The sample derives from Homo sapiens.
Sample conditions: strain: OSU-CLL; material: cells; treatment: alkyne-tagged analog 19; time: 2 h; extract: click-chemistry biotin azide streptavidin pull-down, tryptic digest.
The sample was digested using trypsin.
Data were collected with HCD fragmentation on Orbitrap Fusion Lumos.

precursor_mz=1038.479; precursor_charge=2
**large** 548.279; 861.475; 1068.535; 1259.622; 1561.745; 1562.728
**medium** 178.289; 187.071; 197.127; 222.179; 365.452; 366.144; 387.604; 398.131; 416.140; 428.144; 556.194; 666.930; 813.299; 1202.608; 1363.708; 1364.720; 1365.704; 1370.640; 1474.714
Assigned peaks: [(548.28, "y5"), (861.48, "y8"), (1202.61, "y11"), (1259.62, "y12"), (1474.71, "y14"), (1561.75, "y15"), (416.14, "b5"), (398.13, "b5-H2O"), (187.07, "internal GE")]
First choice: DGGGEVSSQGPEDSLLGTQSR
ID confidence: strong, 90%
Elemental formula: C82H134N26O37
Theoretical neutral mass: 2074.9403 Da
Matched intensity: 48%
Protein match: GEM-interacting protein (GMIP, Q9P107)
Residues: 842-862
Organism: Homo sapiens
Neutral mass: 2074.943 Da